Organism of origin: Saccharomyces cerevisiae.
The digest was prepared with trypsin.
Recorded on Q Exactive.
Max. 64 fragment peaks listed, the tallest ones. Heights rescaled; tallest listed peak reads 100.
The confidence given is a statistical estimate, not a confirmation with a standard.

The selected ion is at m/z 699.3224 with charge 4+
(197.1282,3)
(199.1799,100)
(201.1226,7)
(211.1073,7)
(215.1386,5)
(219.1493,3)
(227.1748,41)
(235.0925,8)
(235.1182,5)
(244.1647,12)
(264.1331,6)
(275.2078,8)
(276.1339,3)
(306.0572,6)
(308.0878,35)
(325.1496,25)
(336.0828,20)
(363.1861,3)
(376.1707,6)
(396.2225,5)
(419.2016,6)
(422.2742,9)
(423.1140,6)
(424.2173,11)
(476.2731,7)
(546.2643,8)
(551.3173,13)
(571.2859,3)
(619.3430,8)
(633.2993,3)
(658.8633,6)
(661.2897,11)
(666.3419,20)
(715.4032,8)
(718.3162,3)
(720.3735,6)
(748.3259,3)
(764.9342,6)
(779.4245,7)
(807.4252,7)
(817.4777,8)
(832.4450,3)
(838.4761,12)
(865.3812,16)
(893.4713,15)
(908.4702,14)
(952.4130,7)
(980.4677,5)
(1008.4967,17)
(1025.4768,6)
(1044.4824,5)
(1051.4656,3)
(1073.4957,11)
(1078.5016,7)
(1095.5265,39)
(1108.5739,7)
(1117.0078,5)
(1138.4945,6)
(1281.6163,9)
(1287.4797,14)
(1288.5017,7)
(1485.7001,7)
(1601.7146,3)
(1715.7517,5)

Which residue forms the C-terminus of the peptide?
Residue: lysine (K).

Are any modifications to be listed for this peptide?
Yes (methylthio (MMTS) blocking on C3 and deamidation on N11).

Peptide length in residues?
Number of residues: 23.

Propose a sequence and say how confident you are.
LLC(+45.99)WSPPHVDN(+0.98)GFWSDNIDEFKK 0.95

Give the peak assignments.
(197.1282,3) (unassigned)
(199.1799,100) (a2)
(201.1226,7) (unassigned)
(211.1073,7) (unassigned)
(215.1386,5) (unassigned)
(219.1493,3) (unassigned)
(227.1748,41) (b2)
(235.0925,8) (unassigned)
(235.1182,5) (internal PH)
(244.1647,12) (unassigned)
(264.1331,6) (unassigned)
(275.2078,8) (y2)
(276.1339,3) (unassigned)
(306.0572,6) (unassigned)
(308.0878,35) (internal C(+45.99)W-CO)
(325.1496,25) (unassigned)
(336.0828,20) (internal C(+45.99)W)
(363.1861,3) (unassigned)
(376.1707,6) (b3)
(396.2225,5) (unassigned)
(419.2016,6) (internal SPPH)
(422.2742,9) (y3)
(423.1140,6) (internal C(+45.99)WS)
(424.2173,11) (unassigned)
(476.2731,7) (unassigned)
(546.2643,8) (internal PPHVD)
(551.3173,13) (y4)
(571.2859,3) (unassigned)
(619.3430,8) (unassigned)
(633.2993,3) (unassigned)
(658.8633,6) (unassigned)
(661.2897,11) (internal PPHVDN(+0.98))
(666.3419,20) (y5)
(715.4032,8) (unassigned)
(718.3162,3) (unassigned)
(720.3735,6) (unassigned)
(748.3259,3) (b13-H2O(2+))
(764.9342,6) (unassigned)
(779.4245,7) (y6)
(807.4252,7) (unassigned)
(817.4777,8) (unassigned)
(832.4450,3) (unassigned)
(838.4761,12) (unassigned)
(865.3812,16) (unassigned)
(893.4713,15) (y7)
(908.4702,14) (unassigned)
(952.4130,7) (unassigned)
(980.4677,5) (unassigned)
(1008.4967,17) (y8)
(1025.4768,6) (unassigned)
(1044.4824,5) (unassigned)
(1051.4656,3) (unassigned)
(1073.4957,11) (y18(2+))
(1078.5016,7) (y9-NH3)
(1095.5265,39) (y9)
(1108.5739,7) (unassigned)
(1117.0078,5) (y19(2+))
(1138.4945,6) (unassigned)
(1281.6163,9) (y10)
(1287.4797,14) (unassigned)
(1288.5017,7) (unassigned)
(1485.7001,7) (y12)
(1601.7146,3) (unassigned)
(1715.7517,5) (y14)

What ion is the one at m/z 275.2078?
You are looking at y2 at m/z 275.2078, which corresponds to the last 2 residues (KK), charge 1+.

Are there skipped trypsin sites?
The sequence shows 1: after K22.

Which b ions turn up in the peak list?
b2 and b3.